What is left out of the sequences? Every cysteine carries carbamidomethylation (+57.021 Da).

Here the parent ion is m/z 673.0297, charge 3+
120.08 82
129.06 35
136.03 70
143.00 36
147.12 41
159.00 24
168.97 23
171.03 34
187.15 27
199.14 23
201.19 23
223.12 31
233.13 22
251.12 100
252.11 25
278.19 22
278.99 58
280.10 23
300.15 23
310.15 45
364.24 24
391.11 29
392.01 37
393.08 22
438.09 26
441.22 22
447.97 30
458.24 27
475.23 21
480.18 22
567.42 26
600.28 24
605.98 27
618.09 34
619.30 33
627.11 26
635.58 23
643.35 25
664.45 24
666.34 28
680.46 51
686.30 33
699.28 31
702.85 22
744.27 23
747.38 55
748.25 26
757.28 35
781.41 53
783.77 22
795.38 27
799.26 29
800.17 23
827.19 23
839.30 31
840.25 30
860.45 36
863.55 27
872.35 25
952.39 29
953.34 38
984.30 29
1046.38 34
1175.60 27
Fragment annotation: 147.12: y1 +K; 458.24: y4 +LVV; 686.30: y6 +ID; 757.28: y7 +A; 480.18: b4; 627.11: b5 +F; 799.26: b7 +AT; 666.34: b12++; 129.06: y1-H2O; 441.22: y4-NH3; 120.08: immonium F; 136.03: immonium Y
Candidate peptides:
- HNEVFATLAYNAIDLVVK (0.90)
Chemical formula: C93H145N23O27
Calculated monoisotopic mass: 2016.0680 Da
Share of listed intensity explained: 22%
Backbone bonds with an ion: 7 of 17
Observed mass: 2016.067 Da

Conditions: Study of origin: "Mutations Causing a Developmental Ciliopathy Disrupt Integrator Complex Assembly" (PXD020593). The study covers Drosophila melanogaster and Homo sapiens. Experimental condition: strain: S2. Proteins were digested with trypsin. Mass spectrometer: Orbitrap Fusion. Fragment m/z values are accurate only to about 0.5.